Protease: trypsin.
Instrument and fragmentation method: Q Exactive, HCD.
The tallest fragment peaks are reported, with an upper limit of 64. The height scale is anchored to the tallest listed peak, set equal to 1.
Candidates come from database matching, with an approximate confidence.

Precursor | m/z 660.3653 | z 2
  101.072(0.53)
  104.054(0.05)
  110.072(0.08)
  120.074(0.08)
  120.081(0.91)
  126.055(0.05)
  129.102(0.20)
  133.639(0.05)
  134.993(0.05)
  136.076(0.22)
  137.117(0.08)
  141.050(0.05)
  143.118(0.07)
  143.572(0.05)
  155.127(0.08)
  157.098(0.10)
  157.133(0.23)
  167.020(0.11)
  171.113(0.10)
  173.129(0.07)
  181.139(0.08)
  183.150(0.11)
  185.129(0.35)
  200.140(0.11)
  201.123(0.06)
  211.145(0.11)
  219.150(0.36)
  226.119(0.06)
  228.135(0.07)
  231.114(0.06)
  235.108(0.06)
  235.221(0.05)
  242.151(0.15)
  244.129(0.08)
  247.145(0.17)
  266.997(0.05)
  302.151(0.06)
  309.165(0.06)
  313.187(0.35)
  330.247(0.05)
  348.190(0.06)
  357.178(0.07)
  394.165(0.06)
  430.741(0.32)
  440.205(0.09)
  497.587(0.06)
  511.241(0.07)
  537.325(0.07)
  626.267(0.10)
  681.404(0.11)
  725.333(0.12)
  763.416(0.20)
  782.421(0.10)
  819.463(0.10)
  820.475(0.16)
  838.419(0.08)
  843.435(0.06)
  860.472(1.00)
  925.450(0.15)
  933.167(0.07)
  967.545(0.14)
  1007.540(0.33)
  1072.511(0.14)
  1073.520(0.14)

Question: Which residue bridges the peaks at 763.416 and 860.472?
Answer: Observed difference: 97.056. Matching residue: proline (P). Residue mass: 97.053.

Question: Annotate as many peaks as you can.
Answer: 860.47 = y7; 120.08 = immonium F; 101.07 = immonium Q; 185.13 = b2; 313.19 = b3; 1007.54 = y8; 430.74 = y7^2; 157.13 = a2; 763.42 = y6; 242.15 = internal-LQ; 181.14 = y1; 537.33 = y4

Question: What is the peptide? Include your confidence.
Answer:
1) ALQFPPEGWLR(+6.02) (0.99)

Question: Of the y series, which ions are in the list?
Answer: y1, y4, y6, y7 and y8.

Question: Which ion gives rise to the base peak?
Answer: The signal at m/z 860.472 is annotated y7: the last 7 residues (PPEGWLR), charge 1+.

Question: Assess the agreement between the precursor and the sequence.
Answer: Theoretical m/z = 660.3637, thus error = +2.4 ppm.

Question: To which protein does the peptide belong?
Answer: Serine/threonine-protein phosphatase PGAM5, mitochondrial (PGAM5, Q96HS1), residues 241 to 251.